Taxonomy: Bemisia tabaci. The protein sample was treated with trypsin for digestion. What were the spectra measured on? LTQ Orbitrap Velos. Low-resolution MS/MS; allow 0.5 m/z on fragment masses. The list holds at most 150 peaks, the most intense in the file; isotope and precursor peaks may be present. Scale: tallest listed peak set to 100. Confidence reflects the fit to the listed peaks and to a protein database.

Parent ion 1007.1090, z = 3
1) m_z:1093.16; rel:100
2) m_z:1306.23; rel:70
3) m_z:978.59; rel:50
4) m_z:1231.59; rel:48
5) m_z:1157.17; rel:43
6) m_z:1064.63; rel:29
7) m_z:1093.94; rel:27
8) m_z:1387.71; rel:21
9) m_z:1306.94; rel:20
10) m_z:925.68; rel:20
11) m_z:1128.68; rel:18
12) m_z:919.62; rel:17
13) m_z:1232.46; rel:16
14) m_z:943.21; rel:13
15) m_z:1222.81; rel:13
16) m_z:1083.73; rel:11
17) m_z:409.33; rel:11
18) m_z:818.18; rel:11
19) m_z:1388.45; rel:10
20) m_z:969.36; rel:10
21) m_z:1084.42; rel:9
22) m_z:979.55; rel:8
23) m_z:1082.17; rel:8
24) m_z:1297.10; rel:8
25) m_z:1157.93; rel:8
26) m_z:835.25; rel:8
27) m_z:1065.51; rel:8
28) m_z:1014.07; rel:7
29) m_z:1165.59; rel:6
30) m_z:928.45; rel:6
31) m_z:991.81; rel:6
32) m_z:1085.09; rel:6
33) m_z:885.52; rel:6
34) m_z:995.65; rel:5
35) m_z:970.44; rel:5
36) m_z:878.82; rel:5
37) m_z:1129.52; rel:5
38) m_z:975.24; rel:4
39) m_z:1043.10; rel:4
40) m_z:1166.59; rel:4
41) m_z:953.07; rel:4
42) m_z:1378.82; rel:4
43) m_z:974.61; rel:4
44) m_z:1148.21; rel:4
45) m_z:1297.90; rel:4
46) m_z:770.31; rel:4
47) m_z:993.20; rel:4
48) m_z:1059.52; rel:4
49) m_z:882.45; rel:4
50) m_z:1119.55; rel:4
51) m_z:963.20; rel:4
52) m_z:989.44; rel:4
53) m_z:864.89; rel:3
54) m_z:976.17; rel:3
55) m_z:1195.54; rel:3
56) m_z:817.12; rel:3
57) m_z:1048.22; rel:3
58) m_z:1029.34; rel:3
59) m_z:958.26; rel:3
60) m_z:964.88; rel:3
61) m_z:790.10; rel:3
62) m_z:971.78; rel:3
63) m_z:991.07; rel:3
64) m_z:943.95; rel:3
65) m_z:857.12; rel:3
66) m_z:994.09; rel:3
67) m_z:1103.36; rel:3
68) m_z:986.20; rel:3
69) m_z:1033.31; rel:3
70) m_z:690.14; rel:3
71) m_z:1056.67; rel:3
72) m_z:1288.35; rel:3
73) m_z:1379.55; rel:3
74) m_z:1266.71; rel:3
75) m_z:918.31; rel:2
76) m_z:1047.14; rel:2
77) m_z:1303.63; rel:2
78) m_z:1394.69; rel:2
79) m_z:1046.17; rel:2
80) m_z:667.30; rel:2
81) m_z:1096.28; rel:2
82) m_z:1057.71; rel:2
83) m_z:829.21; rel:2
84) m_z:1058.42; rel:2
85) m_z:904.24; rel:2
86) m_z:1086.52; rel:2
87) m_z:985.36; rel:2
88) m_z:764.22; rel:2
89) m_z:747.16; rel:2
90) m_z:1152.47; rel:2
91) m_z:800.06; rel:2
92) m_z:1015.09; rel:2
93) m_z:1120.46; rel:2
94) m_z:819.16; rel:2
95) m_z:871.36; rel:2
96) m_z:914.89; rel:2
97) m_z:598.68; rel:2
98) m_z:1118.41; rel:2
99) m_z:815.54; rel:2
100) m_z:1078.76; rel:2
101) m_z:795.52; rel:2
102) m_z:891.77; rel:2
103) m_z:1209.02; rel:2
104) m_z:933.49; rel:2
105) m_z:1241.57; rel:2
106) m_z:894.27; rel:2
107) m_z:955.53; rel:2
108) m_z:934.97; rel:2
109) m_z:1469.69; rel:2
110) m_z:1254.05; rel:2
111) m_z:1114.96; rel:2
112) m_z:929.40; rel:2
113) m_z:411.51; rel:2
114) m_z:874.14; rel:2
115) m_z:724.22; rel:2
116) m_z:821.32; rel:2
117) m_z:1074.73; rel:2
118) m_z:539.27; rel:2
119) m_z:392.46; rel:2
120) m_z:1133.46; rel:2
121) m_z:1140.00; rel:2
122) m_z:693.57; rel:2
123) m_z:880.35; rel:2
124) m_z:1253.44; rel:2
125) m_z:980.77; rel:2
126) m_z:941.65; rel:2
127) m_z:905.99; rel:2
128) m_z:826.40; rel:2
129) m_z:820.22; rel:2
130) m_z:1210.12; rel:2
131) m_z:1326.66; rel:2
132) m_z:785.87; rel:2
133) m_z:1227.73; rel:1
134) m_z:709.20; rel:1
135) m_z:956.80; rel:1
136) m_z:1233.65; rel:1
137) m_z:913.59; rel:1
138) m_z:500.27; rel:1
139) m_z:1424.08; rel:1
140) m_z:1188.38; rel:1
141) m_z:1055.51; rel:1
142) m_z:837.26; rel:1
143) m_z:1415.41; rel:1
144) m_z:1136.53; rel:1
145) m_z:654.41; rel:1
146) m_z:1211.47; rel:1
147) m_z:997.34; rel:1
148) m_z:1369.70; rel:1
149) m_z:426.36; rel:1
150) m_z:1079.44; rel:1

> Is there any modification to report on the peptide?
Yes, the following: methylthio (MMTS) blocking on C4 and methylthio (MMTS) blocking on C5.

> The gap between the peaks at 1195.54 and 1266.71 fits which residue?
Here the gap is 71.17, a match for alanine (A) with its residue mass of 71.04.

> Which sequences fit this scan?
NMYC(+45.99)C(+45.99)GAGTAADTEATTALISSQLELHR
Posterior probability: 99%

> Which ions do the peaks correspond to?
b3+ 409.33; y5+ 667.30; b5-NH3+ 690.14; b6+ 764.22; b7-NH3+ or b16-H2O++ 818.18; y7+ 882.45; y16++ 885.52; y26-H2O+++ 919.62; y26+++ 925.68; y17++ 943.21; b9-H2O+ 975.24; y18++ 978.59; b9+ 993.20; b9+ iso1 994.09; y19++ 1014.07; y20++ or y9-H2O+ 1064.63; y21-H2O++ or y21-NH3++ 1084.42; y21++ 1093.16; y22++ 1128.68; y23++ 1157.17; y10+ 1195.54; y24-H2O++ 1222.81; y24++ 1231.59; y11+ 1266.71; y25-H2O++ 1297.10; y25++ 1306.23; y26++ 1387.71